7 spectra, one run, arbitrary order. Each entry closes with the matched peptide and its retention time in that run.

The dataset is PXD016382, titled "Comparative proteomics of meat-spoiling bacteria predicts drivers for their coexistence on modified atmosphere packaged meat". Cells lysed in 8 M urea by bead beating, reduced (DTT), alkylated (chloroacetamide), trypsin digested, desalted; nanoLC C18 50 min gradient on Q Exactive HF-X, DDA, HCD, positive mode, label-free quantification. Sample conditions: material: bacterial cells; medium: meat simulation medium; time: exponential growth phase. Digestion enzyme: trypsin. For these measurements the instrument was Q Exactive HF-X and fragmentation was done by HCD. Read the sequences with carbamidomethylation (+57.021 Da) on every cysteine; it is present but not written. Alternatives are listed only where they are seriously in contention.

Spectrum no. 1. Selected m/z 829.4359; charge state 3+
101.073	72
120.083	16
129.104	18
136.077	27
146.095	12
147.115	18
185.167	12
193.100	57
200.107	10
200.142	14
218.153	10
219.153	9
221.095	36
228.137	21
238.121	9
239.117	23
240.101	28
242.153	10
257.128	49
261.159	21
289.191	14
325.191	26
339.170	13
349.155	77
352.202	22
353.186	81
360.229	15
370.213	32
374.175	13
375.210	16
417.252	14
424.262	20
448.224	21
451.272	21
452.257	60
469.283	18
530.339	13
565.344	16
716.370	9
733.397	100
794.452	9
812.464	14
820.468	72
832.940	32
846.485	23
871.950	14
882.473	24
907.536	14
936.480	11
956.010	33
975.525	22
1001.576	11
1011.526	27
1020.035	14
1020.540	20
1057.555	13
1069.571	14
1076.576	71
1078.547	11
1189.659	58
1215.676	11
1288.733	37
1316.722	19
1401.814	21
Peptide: GYQVQFVSNFTDVDDKIIQAAK, confident
Annotated peaks: 101.073 immonium Q, 120.083 immonium F, 129.104 y1-H2O, 136.077 immonium Y, 147.115 y1, 193.100 a2, 200.142 y2-H2O, 218.153 y2, 221.095 b2, 289.191 y3, 349.155 b3, 375.210 int VQF, 417.252 y4, 448.224 b4, 530.339 y5, 832.940 y15²⁺, 882.473 y16²⁺, 956.010 y17²⁺, 1001.576 y9, 1011.526 y18-NH3²⁺, 1020.035 y18²⁺, 1020.540 y18²⁺ M+1, 1069.571 y19²⁺, 1215.676 y11, 1316.722 y12
RT (min): 57.2

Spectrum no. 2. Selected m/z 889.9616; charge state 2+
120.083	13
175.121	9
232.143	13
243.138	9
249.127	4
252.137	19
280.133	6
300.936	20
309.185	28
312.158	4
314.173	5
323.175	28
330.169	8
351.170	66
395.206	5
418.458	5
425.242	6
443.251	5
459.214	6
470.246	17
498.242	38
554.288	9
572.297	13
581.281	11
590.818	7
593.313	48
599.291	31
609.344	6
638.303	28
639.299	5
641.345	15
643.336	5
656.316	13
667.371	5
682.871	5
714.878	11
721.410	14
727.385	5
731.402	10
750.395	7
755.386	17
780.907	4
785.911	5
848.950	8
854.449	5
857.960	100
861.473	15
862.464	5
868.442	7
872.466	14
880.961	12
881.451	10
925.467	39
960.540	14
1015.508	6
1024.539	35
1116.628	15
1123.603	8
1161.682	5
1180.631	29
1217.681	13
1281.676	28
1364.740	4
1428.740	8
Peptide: [-17.0265]-QPAAFTGVVGM[+15.9949]KPTYGR, confident
Annotated peaks: 120.083 immonium F, 175.121 y1, 232.143 y2, 249.127 int FT, 252.137 a3, 280.133 b3, 323.175 a4, 351.170 b4, 395.206 y3, 470.246 a5, 498.242 b5, 581.281 b6-H2O, 590.818 y11²⁺, 593.313 y5, 599.291 b6, 609.344 y12-CH4SO²⁺, 638.303 b7-H2O, 641.345 y12²⁺, 656.316 b7, 714.878 y13²⁺, 721.410 y6, 727.385 a8, 750.395 y14²⁺, 755.386 b8, 785.911 y15²⁺, 854.449 b9, 857.960 precursor-CH4SO²⁺, 861.473 y8-CH4SO, 868.442 y7, 880.961 precursor-H2O²⁺, 881.451 precursor-NH3²⁺, 925.467 y8, 960.540 y9-CH4SO, 1024.539 y9, 1116.628 y11-CH4SO, 1123.603 y10, 1180.631 y11, 1217.681 y12-CH4SO, 1281.676 y12, 1428.740 y13
RT (min): 47.4

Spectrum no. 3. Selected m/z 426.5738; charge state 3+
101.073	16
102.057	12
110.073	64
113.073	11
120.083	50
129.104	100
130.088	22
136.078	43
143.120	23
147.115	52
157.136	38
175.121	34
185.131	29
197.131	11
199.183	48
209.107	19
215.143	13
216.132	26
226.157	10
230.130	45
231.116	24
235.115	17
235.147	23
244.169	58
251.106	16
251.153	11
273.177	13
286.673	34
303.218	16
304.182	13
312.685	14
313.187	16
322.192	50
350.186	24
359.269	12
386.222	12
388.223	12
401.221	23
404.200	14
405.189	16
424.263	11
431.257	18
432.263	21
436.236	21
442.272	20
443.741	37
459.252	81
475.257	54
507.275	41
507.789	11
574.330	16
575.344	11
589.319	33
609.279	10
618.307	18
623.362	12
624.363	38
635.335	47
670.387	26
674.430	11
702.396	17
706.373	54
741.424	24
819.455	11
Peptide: HAIHLAQAFNR, confident
Annotated peaks: 101.073 immonium Q, 110.073 immonium H, 120.083 immonium F, 175.121 y1, 209.107 b2, 230.130 b4²⁺, 286.673 b5²⁺, 304.182 b3-H2O, 313.187 b6-H2O²⁺, 322.192 b3, 386.222 b7²⁺, 431.257 a4, 436.236 y3, 459.252 b4, 507.275 y4, 618.307 y5-NH3, 635.335 y5, 706.373 y6, 819.455 y7
RT (min): 34.4

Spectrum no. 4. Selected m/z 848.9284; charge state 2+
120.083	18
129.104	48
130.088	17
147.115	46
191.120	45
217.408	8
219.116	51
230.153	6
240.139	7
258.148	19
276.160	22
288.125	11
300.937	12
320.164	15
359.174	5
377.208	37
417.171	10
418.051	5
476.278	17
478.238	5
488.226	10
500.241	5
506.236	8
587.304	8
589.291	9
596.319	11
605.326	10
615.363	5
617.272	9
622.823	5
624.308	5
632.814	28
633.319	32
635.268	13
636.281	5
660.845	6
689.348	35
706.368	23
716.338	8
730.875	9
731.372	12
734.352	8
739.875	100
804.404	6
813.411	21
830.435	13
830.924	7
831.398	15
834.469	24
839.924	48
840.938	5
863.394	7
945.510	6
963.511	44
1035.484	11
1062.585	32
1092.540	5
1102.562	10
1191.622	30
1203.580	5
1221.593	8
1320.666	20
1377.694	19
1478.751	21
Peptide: AFTGEEVEKTEVTEK, confident
Annotated peaks: 120.083 immonium F, 129.104 y1-H2O, 130.088 y1-NH3, 147.115 y1, 191.120 a2, 219.116 b2, 230.153 int KT, 258.148 y2-H2O, 276.160 y2, 288.125 int TGE, 320.164 b3, 359.174 b4-H2O, 377.208 y3, 417.171 int TGEE, 476.278 y4, 478.238 a5, 488.226 b5-H2O, 506.236 b5, 587.304 y5-H2O, 596.319 y10²⁺, 605.326 y5, 617.272 b6-H2O, 635.268 b6, 660.845 y11²⁺, 689.348 y12²⁺, 706.368 y6, 716.338 b7-H2O, 730.875 y13-H2O²⁺, 731.372 y13-NH3²⁺, 734.352 b7, 739.875 y13²⁺, 804.404 y14-H2O²⁺, 813.411 y14²⁺, 834.469 y7, 839.924 precursor-H2O²⁺, 863.394 b8, 945.510 y8-H2O, 963.511 y8, 1062.585 y9, 1092.540 b10, 1191.622 y10, 1203.580 b11-H2O, 1221.593 b11, 1320.666 y11, 1377.694 y12, 1478.751 y13
RT (min): 34.3

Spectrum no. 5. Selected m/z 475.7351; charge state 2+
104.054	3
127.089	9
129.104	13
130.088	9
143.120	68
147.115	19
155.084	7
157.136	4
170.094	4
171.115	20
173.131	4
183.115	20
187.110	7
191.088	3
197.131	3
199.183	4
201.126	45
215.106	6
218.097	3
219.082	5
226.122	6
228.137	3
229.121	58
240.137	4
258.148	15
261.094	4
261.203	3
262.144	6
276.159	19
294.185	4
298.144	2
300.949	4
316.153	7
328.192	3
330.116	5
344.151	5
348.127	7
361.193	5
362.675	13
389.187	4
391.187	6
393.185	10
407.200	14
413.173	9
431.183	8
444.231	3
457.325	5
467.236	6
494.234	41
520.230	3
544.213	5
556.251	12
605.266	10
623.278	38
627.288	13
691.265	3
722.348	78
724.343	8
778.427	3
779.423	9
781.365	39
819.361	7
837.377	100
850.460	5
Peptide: IDVESMEK, confident
Annotated peaks: 104.054 immonium M, 129.104 y1-H2O, 130.088 y1-NH3, 147.115 y1, 187.110 int DV-CO, 191.088 int SM-CO, 201.126 a2, 215.106 int DV, 219.082 int SM, 229.121 b2, 258.148 y2-H2O, 261.094 int ME, 276.159 y2, 298.144 int VES-H2O, 316.153 int VES, 328.192 b3, 330.116 int ESM-H2O, 344.151 int DVE, 348.127 int ESM, 389.187 y3-H2O, 407.200 y3, 431.183 int DVES, 494.234 y4, 605.266 y5-H2O, 623.278 y5, 722.348 y6, 819.361 y7-H2O, 837.377 y7
Looks chimeric with: GIGPAYMDK, 2+, precursor 476.24. Ions: 171.115 b2, 228.137 b3, 262.144 y2, 393.185 y3, 556.251 y4, 627.288 y5, 724.343 y6, 781.365 y7
RT (min): 36.8

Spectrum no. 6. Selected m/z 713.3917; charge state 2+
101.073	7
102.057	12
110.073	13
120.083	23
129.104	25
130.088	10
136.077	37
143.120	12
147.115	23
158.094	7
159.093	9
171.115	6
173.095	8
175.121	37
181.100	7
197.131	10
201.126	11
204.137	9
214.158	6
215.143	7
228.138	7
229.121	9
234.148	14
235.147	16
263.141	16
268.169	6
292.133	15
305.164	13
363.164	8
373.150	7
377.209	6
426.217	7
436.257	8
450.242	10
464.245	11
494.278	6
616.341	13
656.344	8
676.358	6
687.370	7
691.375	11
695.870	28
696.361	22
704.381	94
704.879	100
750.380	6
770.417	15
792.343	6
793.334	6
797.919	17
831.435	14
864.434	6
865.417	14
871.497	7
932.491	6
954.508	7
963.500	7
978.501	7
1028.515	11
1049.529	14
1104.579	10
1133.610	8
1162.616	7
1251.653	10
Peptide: QLREEYLTAFR, probable
Annotated peaks: 101.073 a1, 102.057 immonium E, 120.083 immonium F, 136.077 immonium Y, 158.094 y1-NH3, 175.121 y1, 214.158 a2, 305.164 y2-NH3, 377.209 y6-NH3²⁺, 450.242 y7²⁺, 494.278 y4, 656.344 b5, 704.381 precursor-H2O²⁺, 704.879 precursor-NH3²⁺, 932.491 b7, 1028.515 y8, 1104.579 b9, 1251.653 b10
RT (min): 44.4

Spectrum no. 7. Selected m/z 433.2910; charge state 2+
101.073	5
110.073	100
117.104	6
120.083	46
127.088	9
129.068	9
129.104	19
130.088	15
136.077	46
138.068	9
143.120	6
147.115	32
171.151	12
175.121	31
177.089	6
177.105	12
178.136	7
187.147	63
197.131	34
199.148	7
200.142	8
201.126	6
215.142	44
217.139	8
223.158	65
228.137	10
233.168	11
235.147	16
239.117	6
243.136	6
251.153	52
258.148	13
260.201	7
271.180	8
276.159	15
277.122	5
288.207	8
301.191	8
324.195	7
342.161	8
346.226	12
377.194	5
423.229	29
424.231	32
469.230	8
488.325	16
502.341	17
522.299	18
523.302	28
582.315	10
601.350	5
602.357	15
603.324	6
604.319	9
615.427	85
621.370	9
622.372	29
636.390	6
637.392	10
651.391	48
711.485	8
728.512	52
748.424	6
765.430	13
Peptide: HLLTLIR, confident
Annotated peaks: 110.073 immonium H, 175.121 y1, 223.158 a2, 251.153 b2, 271.180 y2-NH3, 288.207 y2, 502.341 y4, 615.427 y5, 711.485 y6-NH3, 728.512 y6
RT (min): 43.4